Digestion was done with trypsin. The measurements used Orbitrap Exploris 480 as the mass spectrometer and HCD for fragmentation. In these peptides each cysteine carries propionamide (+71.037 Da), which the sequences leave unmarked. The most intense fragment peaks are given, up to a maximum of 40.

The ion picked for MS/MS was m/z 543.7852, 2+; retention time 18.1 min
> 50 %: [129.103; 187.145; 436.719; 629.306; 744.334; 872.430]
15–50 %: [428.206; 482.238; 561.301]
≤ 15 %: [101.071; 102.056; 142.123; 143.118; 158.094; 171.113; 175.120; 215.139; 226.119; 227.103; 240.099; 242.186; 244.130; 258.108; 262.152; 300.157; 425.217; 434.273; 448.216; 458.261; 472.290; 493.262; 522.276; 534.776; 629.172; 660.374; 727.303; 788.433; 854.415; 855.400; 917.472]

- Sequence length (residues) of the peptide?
  The peptide has 9 residues.

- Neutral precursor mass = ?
  1085.556 Da, calculated as (m/z − 1.00728) × 2.

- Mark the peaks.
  {"872.43": "y7", "187.15": "a2", "744.33": "y6", "436.72": "y7^2", "629.31": "y5", "482.24": "y4", "428.21": "y7-17^2", "215.14": "b2", "448.22": "b8-17^2", "493.26": "y8^2", "458.26": "b4", "175.12": "y1", "244.13": "internal KD", "855.40": "y7-17", "534.78": "precursor-18^2", "727.30": "y6-17", "242.19": "internal IK", "425.22": "y3", "854.42": "y7-18", "158.09": "y1-17"}

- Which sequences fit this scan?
  TIKDFGSYR - 99%

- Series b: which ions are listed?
  b2 and b4.

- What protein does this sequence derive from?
  Uncharacterized protein (SAMN02745219_01333, A0A1M6EYT6, Desulfofundulus thermosubterraneus), residues 78 to 86.

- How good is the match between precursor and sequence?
  The calculated value is m/z 543.7826, and the resulting error is +4.9 ppm.

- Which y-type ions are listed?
  y1, y3, y4, y5, y6, y7 and y8.